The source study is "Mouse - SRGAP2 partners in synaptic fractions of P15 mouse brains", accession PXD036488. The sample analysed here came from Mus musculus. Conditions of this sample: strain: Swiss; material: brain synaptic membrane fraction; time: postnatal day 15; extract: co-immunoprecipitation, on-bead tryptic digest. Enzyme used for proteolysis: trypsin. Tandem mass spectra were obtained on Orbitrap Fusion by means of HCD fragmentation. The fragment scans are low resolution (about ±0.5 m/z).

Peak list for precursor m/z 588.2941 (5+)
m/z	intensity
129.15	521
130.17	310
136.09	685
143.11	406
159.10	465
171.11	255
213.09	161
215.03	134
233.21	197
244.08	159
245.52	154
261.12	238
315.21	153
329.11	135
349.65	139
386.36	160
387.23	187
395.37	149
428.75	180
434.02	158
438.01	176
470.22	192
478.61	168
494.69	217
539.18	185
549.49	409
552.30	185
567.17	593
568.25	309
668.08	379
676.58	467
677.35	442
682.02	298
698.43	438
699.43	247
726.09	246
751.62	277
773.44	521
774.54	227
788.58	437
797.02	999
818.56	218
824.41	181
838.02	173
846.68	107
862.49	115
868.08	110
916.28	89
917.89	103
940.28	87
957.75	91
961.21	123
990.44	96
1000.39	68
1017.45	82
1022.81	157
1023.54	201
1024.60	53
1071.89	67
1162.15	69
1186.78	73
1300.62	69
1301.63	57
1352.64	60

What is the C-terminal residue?
R (arginine).

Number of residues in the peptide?
Length: 24 residues.

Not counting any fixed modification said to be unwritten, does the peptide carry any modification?
No, there is none to report.

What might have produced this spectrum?
* LRPISMPVEYNWVGDYEDPNKMKR (firm, 99%)

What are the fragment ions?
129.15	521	n/a
130.17	310	n/a
136.09	685	Y immonium
143.11	406	n/a
159.10	465	W immonium
171.11	255	n/a
213.09	161	n/a
215.03	134	n/a
233.21	197	n/a
244.08	159	n/a
245.52	154	n/a
261.12	238	n/a
315.21	153	n/a
329.11	135	n/a
349.65	139	b6^2+
386.36	160	n/a
387.23	187	y6^2+
395.37	149	n/a
428.75	180	n/a
434.02	158	n/a
438.01	176	n/a
470.22	192	n/a
478.61	168	n/a
494.69	217	n/a
539.18	185	n/a
549.49	409	n/a
552.30	185	n/a
567.17	593	n/a
568.25	309	n/a
668.08	379	n/a
676.58	467	n/a
677.35	442	n/a
682.02	298	y16^3+
698.43	438	b6
699.43	247	b6 iso1
726.09	246	n/a
751.62	277	n/a
773.44	521	y6
774.54	227	y6 iso1
788.58	437	n/a
797.02	999	n/a
818.56	218	n/a
824.41	181	n/a
838.02	173	n/a
846.68	107	n/a
862.49	115	n/a
868.08	110	n/a
916.28	89	n/a
917.89	103	n/a
940.28	87	n/a
957.75	91	y15^2+
961.21	123	b16^2+
990.44	96	n/a
1000.39	68	y8-NH3
1017.45	82	y8
1022.81	157	y16^2+
1023.54	201	b9
1024.60	53	b9 iso1
1071.89	67	y17^2+
1162.15	69	n/a
1186.78	73	b10
1300.62	69	b11
1301.63	57	b11 iso1
1352.64	60	y11

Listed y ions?
y6, y8, y11, y15, y16 and y17.

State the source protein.
Connector enhancer of kinase suppressor of ras 2 (Cnksr2, Q80YA9), residues 437 to 460.